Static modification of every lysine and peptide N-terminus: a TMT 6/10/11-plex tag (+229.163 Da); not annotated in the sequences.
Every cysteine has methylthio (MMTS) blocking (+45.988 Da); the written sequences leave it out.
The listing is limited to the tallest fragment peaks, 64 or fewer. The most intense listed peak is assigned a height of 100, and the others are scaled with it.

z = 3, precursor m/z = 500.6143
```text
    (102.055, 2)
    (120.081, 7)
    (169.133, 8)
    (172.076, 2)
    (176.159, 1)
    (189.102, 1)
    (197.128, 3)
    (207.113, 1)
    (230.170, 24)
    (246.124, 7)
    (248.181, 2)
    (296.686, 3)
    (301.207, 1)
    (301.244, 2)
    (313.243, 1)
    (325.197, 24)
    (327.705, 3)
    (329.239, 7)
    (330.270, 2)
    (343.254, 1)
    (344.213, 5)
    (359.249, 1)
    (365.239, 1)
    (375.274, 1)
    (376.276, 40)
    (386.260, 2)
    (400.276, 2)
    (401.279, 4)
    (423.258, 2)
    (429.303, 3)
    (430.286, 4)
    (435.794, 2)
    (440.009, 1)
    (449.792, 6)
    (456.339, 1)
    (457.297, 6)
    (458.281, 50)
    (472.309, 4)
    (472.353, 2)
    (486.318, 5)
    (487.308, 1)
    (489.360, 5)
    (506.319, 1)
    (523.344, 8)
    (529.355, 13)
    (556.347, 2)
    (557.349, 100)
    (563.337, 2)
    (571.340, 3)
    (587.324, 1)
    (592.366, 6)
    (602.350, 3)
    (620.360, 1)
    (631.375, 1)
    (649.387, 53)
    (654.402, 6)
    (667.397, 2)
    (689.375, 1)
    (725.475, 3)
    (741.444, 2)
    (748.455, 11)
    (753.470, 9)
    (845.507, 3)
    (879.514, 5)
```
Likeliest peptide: VEVPVGS(+79.97)FK (prob. 99%)
Modified residues: phosphorylation on S7
Calculated monoisotopic mass: 1498.8202 Da
Precursor error: +0.6 ppm
Explained intensity: 81%
Taxon: Mus musculus
Observed mass: 1498.821 Da
Order not fixed by the main ion series: G6-S7
Assignments: {"Imm-E": 102.06, "Imm-F": 120.08, "VP-CO internal": 169.13, "VP internal": 197.13, "whole tag": 230.17, "y3-H3PO4 2+": 296.69, "a1": 301.24, "y4-H3PO4 2+": 325.20, "b1": 329.24, "y1-NH3": 359.25, "y1": 376.28, "y6-H3PO4 2+": 423.26, "a2": 430.29, "b2": 458.28, "y2-NH3": 506.32, "y2": 523.34, "a3": 529.36, "b3": 557.35, "y3-H3PO4": 592.37, "y4-H3PO4": 649.39, "b4": 654.40, "a5": 725.48, "y5-H3PO4": 748.46, "b5": 753.47, "y6-H3PO4": 845.51, "b7-H3PO4": 879.51}

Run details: Organism(s): Mus musculus. Recorded for this sample: strain: C57BL/6J; material: quadriceps muscle; extract: TiO2 phosphopeptide enrichment (acetyl-lysine flow-through); sex: male; mixed groups: young, aged, aged + Corylin, pooled reference. The digest was prepared with trypsin. Analysis was carried out on Orbitrap Fusion Lumos.